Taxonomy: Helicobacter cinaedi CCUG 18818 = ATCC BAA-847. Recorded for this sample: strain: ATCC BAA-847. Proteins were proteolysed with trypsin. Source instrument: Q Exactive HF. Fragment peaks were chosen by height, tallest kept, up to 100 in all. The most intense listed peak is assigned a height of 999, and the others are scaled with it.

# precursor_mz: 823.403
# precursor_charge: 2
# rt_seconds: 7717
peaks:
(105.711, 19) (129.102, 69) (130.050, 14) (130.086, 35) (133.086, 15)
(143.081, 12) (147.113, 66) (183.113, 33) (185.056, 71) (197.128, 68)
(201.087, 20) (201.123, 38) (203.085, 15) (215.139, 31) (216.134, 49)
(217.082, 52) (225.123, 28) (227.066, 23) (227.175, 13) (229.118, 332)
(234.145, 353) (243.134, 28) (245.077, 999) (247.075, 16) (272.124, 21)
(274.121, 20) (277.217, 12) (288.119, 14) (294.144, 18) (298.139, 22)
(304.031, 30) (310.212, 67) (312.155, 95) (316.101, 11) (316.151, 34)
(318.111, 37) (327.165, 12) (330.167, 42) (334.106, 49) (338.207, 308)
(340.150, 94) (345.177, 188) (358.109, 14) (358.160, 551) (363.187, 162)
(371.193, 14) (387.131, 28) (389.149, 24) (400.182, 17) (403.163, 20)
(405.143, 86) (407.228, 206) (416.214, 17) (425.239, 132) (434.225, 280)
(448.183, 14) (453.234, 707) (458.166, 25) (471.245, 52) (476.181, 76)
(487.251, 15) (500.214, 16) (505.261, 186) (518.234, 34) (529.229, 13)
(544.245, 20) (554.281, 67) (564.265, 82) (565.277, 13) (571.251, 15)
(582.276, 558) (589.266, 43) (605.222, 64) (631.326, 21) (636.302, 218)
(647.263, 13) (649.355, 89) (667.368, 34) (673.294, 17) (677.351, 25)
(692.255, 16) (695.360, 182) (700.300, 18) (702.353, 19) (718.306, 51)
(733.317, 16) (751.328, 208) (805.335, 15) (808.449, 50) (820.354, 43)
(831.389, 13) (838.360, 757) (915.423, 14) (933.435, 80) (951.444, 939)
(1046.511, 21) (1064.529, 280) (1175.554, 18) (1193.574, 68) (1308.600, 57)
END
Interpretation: [Gln->pyro-Glu]-QLLDEILSDMAAESK - near certain, 99%
Residues the ladder does not order: Q1-L2
Peak annotations: 129.10 [y1-H2O]; 130.09 [y1-NH3]; 143.08 [internal AA]; 147.11 [y1]; 183.11 [internal LS-H2O]; 197.13 [a2]; 201.09 [internal AE]; 201.12 [internal LS]; 203.09 [internal MA]; 215.14 [internal EI-CO]; 216.13 [y2-H2O]; 217.08 [internal ES]; 225.12 [b2]; 227.07 [internal DE-H2O]; 227.18 [internal LL]; 229.12 [internal LD]; 234.15 [y2]; 243.13 [internal EI]; 245.08 [internal DE]; 247.08 [internal DM]; 272.12 [internal AAE]; 274.12 [internal MAA]; 288.12 [internal AES]; 298.14 [internal LSD-H2O]; 310.21 [a3]; 316.15 [internal LSD]; 318.11 [internal DMA]; 334.11 [internal SDM]; 338.21 [b3]; 340.15 [internal LDE-H2O]; 345.18 [y3-H2O]; 358.16 [internal LDE]; 363.19 [y3]; 389.15 [internal DMAA]; 403.16 [internal MAAE]; 405.14 [internal SDMA]; 416.21 [y4-H2O]; 425.24 [a4]; 434.23 [y4]; 453.23 [b4]; 471.25 [internal LLDE]; 487.25 [y5-H2O]; 505.26 [y5]; 554.28 [a5]; 564.27 [b5-H2O]; 582.28 [b5]; 636.30 [y6]; 667.37 [a6]; 677.35 [b6-H2O]; 695.36 [b6]; 733.32 [y7-H2O]; 751.33 [y7]; 808.45 [b7]; 820.35 [y8-H2O]; 838.36 [y8]; 933.44 [y9-H2O]; 951.44 [y9]; 1046.51 [y10-H2O]; 1064.53 [y10]; 1175.55 [y11-H2O]; 1193.57 [y11]; 1308.60 [y12]